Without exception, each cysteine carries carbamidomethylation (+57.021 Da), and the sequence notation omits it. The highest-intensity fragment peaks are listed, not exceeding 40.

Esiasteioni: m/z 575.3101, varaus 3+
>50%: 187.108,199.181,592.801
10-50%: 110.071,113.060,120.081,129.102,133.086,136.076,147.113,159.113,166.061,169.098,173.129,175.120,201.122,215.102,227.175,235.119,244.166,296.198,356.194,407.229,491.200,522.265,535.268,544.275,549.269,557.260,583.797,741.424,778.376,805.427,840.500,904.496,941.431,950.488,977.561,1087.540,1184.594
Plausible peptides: {"DVLNQLHVQLM[Oxidation]ELR": "90%"}
Elemental formula: C74H126N22O23S; Calculated monoisotopic mass: 1722.9087 Da; Share of listed intensity explained: 20%; Cleavages seen: 4 of 13; Source protein: Extracellular sulfatase Sulf-2 (SULF2, Q8IWU5); Protein positions: 801-814; Residues whose order the peaks leave open: D1-V2, L3-H7, Q9-L13
Fragment annotation: imm. H at 110.07 | y1+ at 175.12 | a2+ at 187.11 | b2+ at 215.10 | y6-CH4SO+ at 741.42 | y6+ at 805.43 | y7-CH4SO+ at 840.50 | y7+ at 904.50

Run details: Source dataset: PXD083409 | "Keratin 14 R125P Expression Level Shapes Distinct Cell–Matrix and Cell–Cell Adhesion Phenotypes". Source organism: Homo sapiens. Sample details: material: integrin adhesion complexes from keratinocytes; time: 72 h culture; extract: DTBP-crosslinked integrin adhesion complex isolation, in-gel trypsin digestion. The peptides result from digestion with trypsin. The experiment used Q Exactive HF as its mass spectrometer.